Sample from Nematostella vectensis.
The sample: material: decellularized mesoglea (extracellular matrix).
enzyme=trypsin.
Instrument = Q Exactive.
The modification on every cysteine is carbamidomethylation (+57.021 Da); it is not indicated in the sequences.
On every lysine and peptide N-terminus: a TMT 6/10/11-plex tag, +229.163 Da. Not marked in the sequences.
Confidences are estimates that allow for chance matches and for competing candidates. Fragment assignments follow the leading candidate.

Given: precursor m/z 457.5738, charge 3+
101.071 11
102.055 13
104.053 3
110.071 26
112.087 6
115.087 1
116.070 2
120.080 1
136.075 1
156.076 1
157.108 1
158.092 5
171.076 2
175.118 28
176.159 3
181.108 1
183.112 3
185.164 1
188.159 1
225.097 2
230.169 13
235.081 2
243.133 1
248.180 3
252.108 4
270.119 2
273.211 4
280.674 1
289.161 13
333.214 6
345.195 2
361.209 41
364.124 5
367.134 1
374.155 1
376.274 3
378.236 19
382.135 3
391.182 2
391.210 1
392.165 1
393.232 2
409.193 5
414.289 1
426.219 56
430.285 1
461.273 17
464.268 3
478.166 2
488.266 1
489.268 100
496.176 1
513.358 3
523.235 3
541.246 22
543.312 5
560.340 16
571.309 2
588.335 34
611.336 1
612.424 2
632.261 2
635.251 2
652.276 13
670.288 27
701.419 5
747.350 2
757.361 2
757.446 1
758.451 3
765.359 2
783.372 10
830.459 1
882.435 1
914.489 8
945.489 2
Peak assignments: 175.118 is y1, 289.161 is y2, 426.219 is y3, 541.246 is y4, 670.288 is y5, 783.372 is y6, 882.435 is y7, 361.209 is b1, 489.268 is b2, 588.335 is b3, 701.419 is b4, 830.459 is b5, 945.489 is b6, 157.108 is y1-H2O, 158.092 is y1-NH3, 409.193 is y3-NH3, 523.235 is y4-H2O, 652.276 is y5-H2O, 765.359 is y6-H2O, 571.309 is b3-NH3, 333.214 is a1, 461.273 is a2, 560.340 is a3, 243.133 is int(LE), 252.108 is int(HN), 364.124 is int(EDH-H2O), 367.134 is int(DHN), 382.135 is int(EDH), 496.176 is int(EDHN), 101.071 is immonium Q, 102.055 is immonium E, 104.053 is immonium M, 110.071 is immonium H, 112.087 is immonium R-NH3, 230.169 is cleaved tag
Potential peptides:
1. MQVLEDHNR (0.99)
Chemical formula: C54[13C]4H96N17[15N]O18S
Theoretical neutral mass: 1369.6975 Da
Intensity explained: 83%
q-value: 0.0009
Source protein: Dystrophin (NEMVEDRAFT_v1g105253, A7S5C8)
Location: 810-818
Organism: Nematostella vectensis
Order not fixed by the main ion series: none